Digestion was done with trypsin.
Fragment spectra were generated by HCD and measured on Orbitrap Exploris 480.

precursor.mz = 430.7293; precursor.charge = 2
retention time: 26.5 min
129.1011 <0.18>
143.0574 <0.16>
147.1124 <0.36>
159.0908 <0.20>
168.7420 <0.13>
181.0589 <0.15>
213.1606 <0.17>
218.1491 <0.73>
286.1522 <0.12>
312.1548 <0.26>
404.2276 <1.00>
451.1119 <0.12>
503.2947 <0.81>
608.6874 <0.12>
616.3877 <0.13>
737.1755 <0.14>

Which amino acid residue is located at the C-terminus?
K, that is, lysine.

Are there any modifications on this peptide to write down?
No modifications to list.

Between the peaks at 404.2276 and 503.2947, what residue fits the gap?
They sit 99.0671 apart, and that matches valine (V) (residue mass 99.0684).

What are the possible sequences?
EDIVWAK
Confidence: 98%

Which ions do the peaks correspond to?
129.1011 (y1-H2O), 147.1124 (y1), 159.0908 (imm W), 213.1606 (IV internal), 218.1491 (y2), 286.1522 (VW internal), 404.2276 (y3), 503.2947 (y4)